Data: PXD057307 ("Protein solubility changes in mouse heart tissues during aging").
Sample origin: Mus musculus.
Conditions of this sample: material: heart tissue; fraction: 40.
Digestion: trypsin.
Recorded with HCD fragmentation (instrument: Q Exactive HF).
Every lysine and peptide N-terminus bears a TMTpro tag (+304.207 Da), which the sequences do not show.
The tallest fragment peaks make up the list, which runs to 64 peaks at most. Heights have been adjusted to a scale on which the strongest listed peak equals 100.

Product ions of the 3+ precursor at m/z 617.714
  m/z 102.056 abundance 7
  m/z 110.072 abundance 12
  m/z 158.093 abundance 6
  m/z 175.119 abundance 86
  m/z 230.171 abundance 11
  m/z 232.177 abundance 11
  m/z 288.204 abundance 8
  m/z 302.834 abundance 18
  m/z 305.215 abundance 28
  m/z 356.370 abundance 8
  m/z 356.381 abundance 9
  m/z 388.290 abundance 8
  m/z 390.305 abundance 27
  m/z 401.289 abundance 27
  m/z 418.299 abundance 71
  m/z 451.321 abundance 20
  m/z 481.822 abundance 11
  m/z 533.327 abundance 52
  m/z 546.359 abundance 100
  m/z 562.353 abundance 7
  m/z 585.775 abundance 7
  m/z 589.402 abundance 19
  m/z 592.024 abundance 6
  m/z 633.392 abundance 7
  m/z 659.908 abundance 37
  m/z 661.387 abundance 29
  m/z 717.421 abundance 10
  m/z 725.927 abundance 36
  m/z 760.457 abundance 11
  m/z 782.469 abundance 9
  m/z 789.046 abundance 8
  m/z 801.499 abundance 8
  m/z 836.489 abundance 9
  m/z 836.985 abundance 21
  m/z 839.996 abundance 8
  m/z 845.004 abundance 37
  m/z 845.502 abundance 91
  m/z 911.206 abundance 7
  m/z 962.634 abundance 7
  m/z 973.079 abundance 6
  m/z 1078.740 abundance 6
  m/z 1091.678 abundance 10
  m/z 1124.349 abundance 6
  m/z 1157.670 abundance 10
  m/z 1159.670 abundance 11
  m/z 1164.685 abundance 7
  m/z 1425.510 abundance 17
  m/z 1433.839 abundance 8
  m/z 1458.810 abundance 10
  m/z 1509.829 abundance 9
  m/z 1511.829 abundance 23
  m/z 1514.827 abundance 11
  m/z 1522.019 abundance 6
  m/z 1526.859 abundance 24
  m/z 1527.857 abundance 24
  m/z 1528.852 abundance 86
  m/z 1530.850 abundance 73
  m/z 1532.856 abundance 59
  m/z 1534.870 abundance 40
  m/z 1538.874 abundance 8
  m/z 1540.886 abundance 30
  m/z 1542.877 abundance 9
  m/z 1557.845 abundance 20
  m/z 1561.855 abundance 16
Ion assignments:
* 175.119 = y1
* 288.204 = y2
* 401.289 = y3
* 962.634 = y5
* 481.822 = y5(2+)
* 1091.678 = y6
* 659.908 = y8(2+)
* 1433.839 = y9
* 717.421 = y9(2+)
* 418.299 = b1
* 533.327 = b2
* 661.387 = b3
* 760.457 = b4
* 725.927 = b7(2+)
* 782.469 = b8(2+)
* 158.093 = y1-17
* 390.305 = a1
* 633.392 = a3
* 102.056 = imm(E)
* 305.215 = cleaved tag
Candidates, best first: {"LDQVEKELLR": "99%"}
Modified residues: only the fixed ones
Elemental formula: C70[13C]14H145N17[15N]4O24
Theoretical neutral mass: 1850.1122 Da
Share of listed intensity explained: 34%
Backbone bonds with an ion: 8 of 9
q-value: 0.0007
Source protein: ATP synthase peripheral stalk subunit OSCP, mitochondrial (Atp5po, Q9DB20)
Protein positions: 55-64
Organism: Mus musculus
Neutral mass: 1850.120 Da
Order not shown by the fragments: K6-E7